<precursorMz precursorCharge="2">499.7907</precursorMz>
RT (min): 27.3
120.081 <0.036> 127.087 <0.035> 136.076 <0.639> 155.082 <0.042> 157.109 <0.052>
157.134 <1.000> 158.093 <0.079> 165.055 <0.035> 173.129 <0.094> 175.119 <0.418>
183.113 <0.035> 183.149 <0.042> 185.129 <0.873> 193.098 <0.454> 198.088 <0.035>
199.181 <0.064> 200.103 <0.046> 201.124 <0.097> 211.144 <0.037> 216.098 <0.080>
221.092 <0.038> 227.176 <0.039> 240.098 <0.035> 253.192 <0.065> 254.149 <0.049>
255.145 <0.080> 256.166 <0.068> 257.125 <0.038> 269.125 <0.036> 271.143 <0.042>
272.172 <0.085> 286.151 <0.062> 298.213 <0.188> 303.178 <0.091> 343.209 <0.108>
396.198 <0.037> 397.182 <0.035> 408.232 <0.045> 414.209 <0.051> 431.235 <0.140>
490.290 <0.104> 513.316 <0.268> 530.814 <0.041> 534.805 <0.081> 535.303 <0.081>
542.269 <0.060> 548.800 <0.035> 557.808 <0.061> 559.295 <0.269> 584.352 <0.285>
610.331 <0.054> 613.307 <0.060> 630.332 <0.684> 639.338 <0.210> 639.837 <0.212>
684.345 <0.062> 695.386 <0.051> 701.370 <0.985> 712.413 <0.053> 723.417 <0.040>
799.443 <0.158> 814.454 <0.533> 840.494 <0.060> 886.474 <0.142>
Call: ALLAAQQQR (99%)
Formula: C42H75N15O13
Monoisotopic mass: 997.5669 Da
Bond coverage: 7 of 8
Source protein: ACB domain-containing protein (PTSG_02222, F2U1K3)
Protein's organism: Salpingoeca rosetta
Matched peaks:
120.081 <0.036>[?] 127.087 <0.035>[?] 136.076 <0.639>[?] 155.082 <0.042>[?] 157.109 <0.052>[y(1)-H2O]
157.134 <1.000>[a(2)] 158.093 <0.079>[y(1)-NH3] 165.055 <0.035>[?] 173.129 <0.094>[?] 175.119 <0.418>[y(1)]
183.113 <0.035>[?] 183.149 <0.042>[?] 185.129 <0.873>[b(2)] 193.098 <0.454>[?] 198.088 <0.035>[?]
199.181 <0.064>[LL-CO internal] 200.103 <0.046>[AQ internal] 201.124 <0.097>[?] 211.144 <0.037>[?] 216.098 <0.080>[?]
221.092 <0.038>[?] 227.176 <0.039>[LL internal] 240.098 <0.035>[?] 253.192 <0.065>[?] 254.149 <0.049>[?]
255.145 <0.080>[?] 256.166 <0.068>[LAA internal] 257.125 <0.038>[QQ internal] 269.125 <0.036>[?] 271.143 <0.042>[AAQ internal]
272.172 <0.085>[?] 286.151 <0.062>[y(2)-NH3] 298.213 <0.188>[b(3)] 303.178 <0.091>[y(2)] 343.209 <0.108>[?]
396.198 <0.037>[?] 397.182 <0.035>[?] 408.232 <0.045>[?] 414.209 <0.051>[y(3)-NH3] 431.235 <0.140>[y(3)]
490.290 <0.104>[?] 513.316 <0.268>[?] 530.814 <0.041>[?] 534.805 <0.081>[?] 535.303 <0.081>[?]
542.269 <0.060>[y(4)-NH3] 548.800 <0.035>[?] 557.808 <0.061>[?] 559.295 <0.269>[y(4)] 584.352 <0.285>[?]
610.331 <0.054>[?] 613.307 <0.060>[y(5)-NH3] 630.332 <0.684>[y(5)] 639.338 <0.210>[?] 639.837 <0.212>[?]
684.345 <0.062>[y(6)-NH3] 695.386 <0.051>[?] 701.370 <0.985>[y(6)] 712.413 <0.053>[?] 723.417 <0.040>[?]
799.443 <0.158>[?] 814.454 <0.533>[y(7)] 840.494 <0.060>[?] 886.474 <0.142>[?]
Likely also present: LSSQAGIAPR/2 at m/z 500.28, with b(2) 201.124, y(2) 272.172, y(3) 343.209, y(5) 513.316, y(6) 584.352, y(7) 712.413, y(8) 799.443, y(9) 886.474

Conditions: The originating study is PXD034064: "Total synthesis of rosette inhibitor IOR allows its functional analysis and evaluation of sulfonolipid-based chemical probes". The enzyme used for digestion was trypsin.